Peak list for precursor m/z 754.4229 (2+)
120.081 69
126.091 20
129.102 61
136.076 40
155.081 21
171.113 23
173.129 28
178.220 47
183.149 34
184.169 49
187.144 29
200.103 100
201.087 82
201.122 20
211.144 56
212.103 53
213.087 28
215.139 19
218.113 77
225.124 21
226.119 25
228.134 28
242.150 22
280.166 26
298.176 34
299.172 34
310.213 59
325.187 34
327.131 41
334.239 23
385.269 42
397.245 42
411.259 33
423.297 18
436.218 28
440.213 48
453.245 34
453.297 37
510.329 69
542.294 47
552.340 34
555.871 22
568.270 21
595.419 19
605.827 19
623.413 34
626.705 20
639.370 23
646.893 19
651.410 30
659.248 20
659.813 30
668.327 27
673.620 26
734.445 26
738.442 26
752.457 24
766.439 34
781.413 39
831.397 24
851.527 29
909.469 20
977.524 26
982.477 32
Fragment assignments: [(218.113, "y2"), (542.294, "y5"), (201.122, "b2"), (298.176, "b3"), (411.259, "b4"), (510.329, "b5"), (623.413, "b6"), (752.457, "b7"), (851.527, "b8"), (200.103, "y2-18"), (201.087, "y2-17"), (280.166, "b3-18"), (734.445, "b7-18"), (173.129, "a2"), (595.419, "a6"), (310.213, "int PLV"), (325.187, "int PNI"), (327.131, "int DPN"), (397.245, "int SPLV"), (423.297, "int PLVL"), (440.213, "int DPNI"), (453.245, "int PNIQ"), (552.340, "int PLVLE"), (651.410, "int PLVLEV")]
Peptide call: LSPLVLEVDPNIQA
ID confidence: confident, 99%
Next best: n/a
Modified residues: none | Theoretical neutral mass: 1506.8294 Da | Matched intensity: 44% | Protein match: Keratin, type II cytoskeletal 8 (KRT8, P05787) | Location: 73-86 | Observed mass: 1506.831 Da

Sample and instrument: The sample analysed here came from Homo sapiens. Conditions of this sample: extract: HLA-I bound peptides (immunoprecipitation). No enzymatic digestion preceded the measurement of these peptides. The measurements used Orbitrap Fusion Lumos as the mass spectrometer and HCD for fragmentation.